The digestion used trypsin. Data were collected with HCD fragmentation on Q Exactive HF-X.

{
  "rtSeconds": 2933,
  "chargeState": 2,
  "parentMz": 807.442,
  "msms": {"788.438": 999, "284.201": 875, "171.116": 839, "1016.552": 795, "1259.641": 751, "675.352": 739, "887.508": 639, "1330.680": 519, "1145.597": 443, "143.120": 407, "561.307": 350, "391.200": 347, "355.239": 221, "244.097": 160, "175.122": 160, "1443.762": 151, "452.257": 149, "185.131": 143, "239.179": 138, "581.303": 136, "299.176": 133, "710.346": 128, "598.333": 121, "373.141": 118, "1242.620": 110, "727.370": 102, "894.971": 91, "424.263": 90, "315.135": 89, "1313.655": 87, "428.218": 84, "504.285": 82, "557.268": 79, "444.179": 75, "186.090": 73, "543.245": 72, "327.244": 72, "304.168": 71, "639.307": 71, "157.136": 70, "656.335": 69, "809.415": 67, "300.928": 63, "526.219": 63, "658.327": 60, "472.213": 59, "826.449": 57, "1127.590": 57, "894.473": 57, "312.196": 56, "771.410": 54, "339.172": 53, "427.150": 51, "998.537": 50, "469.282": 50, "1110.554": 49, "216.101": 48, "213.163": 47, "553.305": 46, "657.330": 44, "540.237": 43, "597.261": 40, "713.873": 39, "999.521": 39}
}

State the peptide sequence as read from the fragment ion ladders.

Precursor neutral mass is 1612.869 Da (m/z 807.442, charge state 2+).

The y-ion series, read from the C-terminus, with a start of 19.018 (water plus a proton):
y1 175.122: +156.104 = R
y2 304.168: +129.046 = E
y3 391.200: +87.032 = S
y4 504.285: +113.085 = L/I
y5 561.307: +57.022 = G
y6 675.352: +114.045 = N
y7 788.438: +113.086 = L/I
y8 887.508: +99.070 = V
y9 1016.552: +129.044 = E
y10 1145.597: +129.045 = E
y11 1259.641: +114.044 = N
y12 1330.680: +71.039 = A
y13 1443.762: +113.082 = L/I
From the end of the y ladder to the whole peptide (MH+): 170.11 = perhaps A + V, or G + L/I (order unknown)

Reading from the N-terminal end, the b series starts at a proton (1.007):
b2 171.116: +170.109 = perhaps A + V, or G + L/I (order unknown)
b3 284.201: +113.085 = L/I
b4 355.239: +71.038 = A
b5 469.282: +114.043 = N
b6 598.333: +129.051 = E
b7 727.370: +129.037 = E
b8 826.449: +99.079 = V

These steps get as far as {170.109}LANEEVLNGLSER, leaving the gaps open. L = Leu or Ile.

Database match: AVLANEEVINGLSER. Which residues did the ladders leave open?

The gap of 170.109 is AV, calculated 170.106.
The peptide's calculated mass is 1612.842 Da.

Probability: 99%
Marked peaks: 175.122 is y(1) | 304.168 is y(2) | 391.200 is y(3) | 504.285 is y(4) | 561.307 is y(5) | 675.352 is y(6) | 788.438 is y(7) | 887.508 is y(8) | 1016.552 is y(9) | 1145.597 is y(10) | 1259.641 is y(11) | 1330.680 is y(12) | 1443.762 is y(13) | 171.116 is b(2) | 284.201 is b(3) | 355.239 is b(4) | 469.282 is b(5) | 598.333 is b(6) | 727.370 is b(7) | 826.449 is b(8) | 658.327 is y(6)-NH3 | 771.410 is y(7)-NH3 | 998.537 is y(9)-H2O | 999.521 is y(9)-NH3 | 1127.590 is y(10)-H2O | 1242.620 is y(11)-NH3 | 1313.655 is y(12)-NH3 | 713.873 is y(13)-NH3 2+ | 452.257 is b(5)-NH3 | 581.303 is b(6)-NH3 | 710.346 is b(7)-NH3 | 809.415 is b(8)-NH3 | 143.120 is a(2) | 327.244 is a(4) | 157.136 is internal LA-CO | 185.131 is internal LA | 186.090 is internal AN | 213.163 is internal VL | 216.101 is internal NE-CO | 244.097 is internal NE | 299.176 is internal LAN | 315.135 is internal ANE | 373.141 is internal NEE | 428.218 is internal LANE | 444.179 is internal ANEE | 472.213 is internal NEEV